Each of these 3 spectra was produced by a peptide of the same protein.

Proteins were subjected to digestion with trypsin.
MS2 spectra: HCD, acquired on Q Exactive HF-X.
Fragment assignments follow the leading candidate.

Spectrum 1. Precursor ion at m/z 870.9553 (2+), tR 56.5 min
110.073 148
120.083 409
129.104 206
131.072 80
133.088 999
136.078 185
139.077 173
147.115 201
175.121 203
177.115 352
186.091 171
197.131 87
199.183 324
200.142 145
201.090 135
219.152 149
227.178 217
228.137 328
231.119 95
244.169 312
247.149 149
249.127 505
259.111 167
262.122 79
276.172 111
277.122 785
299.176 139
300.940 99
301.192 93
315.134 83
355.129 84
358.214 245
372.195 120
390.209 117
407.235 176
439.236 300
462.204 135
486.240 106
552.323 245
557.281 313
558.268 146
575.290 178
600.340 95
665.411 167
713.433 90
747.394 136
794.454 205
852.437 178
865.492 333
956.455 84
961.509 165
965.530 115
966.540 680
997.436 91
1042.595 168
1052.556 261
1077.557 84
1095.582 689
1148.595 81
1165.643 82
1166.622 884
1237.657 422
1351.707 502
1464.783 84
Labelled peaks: 175.121: y1 +R | 276.172: y2 +T | 439.236: y3 +Y | 552.323: y4 +I | 665.411: y5 +I | 794.454: y6 +E | 865.492: y7 +A | 966.540: y8 +T | 1095.582: y9 +E | 1166.622: y10 +A | 1237.657: y11 +A | 1351.707: y12 +N | 1464.783: y13 +I | 277.122: b2 +EF | 390.209: b3 +I | 575.290: b5 +NA | 259.111: b2-H2O | 372.195: b3-H2O | 486.240: b4-H2O | 557.281: b5-H2O | 558.268: b5-NH3 | 249.127: a2 | 186.091: NA internal | 199.183: II-CO internal | 200.142: IN-CO internal | 201.090: AE internal | 227.178: II internal | 228.137: IN internal | 299.176: INA internal | 120.083: immonium F | 136.078: immonium Y
Sequence: EFINAAETAEIIYTR
Estimated probability: 99%
Close rivals: -

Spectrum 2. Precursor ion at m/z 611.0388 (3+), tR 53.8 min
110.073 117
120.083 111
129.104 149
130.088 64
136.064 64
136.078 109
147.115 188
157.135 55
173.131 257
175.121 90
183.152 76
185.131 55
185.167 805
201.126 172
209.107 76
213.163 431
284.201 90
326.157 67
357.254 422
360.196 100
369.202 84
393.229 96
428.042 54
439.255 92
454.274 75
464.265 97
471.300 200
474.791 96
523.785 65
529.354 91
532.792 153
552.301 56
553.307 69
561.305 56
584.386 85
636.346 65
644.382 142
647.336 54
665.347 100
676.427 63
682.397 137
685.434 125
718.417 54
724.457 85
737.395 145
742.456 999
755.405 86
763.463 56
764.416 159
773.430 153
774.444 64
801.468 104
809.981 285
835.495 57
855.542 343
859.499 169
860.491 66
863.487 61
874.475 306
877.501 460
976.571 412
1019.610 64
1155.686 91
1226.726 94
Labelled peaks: 147.115: y1 +K | 357.254: y3 +PI | 471.300: y4 +N | 584.386: y5 +I | 685.434: y6 +T | 742.456: y7 +G | 855.542: y8 +L | 1155.686: y11 +SNV | 1226.726: y12 +A | 682.397: y13++ +H | 809.981: y16++ +ALA | 213.163: b2 +IV | 284.201: b3 +A | 676.427: b7 | 763.463: b8 +S | 877.501: b9 +N | 439.255: b9++ | 976.571: b10 +V | 129.104: y1-H2O | 130.088: y1-NH3 | 454.274: y4-NH3 | 801.468: y16-NH3++ | 185.167: a2 | 157.135: AL-CO internal | 185.131: AL internal | 209.107: AH internal | 393.229: ALAH internal | 110.073: immonium H
Sequence: IVALAHASNVLGTINPIK
Estimated probability: 99%
Close rivals: -

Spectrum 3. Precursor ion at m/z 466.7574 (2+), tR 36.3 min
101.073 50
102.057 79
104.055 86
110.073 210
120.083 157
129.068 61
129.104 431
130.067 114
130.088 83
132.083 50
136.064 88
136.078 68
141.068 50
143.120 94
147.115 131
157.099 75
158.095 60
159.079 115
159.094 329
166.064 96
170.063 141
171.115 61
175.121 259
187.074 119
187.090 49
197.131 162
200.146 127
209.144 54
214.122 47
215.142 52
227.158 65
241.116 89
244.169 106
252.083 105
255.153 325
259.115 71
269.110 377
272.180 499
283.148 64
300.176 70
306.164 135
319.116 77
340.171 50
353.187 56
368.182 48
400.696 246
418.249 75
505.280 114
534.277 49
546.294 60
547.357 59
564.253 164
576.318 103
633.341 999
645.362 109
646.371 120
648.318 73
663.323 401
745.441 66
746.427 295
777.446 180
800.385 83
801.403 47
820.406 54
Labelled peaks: 175.121: y1 +R | 418.249: y4 +ATA | 505.280: y5 +S | 576.318: y6 +A | 633.341: y7 +G | 746.427: y8 +L | 300.176: b2 +WL | 158.095: y1-NH3 | 272.180: a2 | 159.094: immonium W
Sequence: WLGASATAR
Estimated probability: 99%
Close rivals: -

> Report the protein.
Cysteine desulfurase (sufS, A0A1D2JWC2, Brochothrix thermosphacta).

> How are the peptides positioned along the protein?
EFINAAETAEIIYTR (76-90), IVALAHASNVLGTINPIK (165-182), WLGASATAR (371-379).

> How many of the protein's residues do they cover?
Coverage 10% (42/410 residues).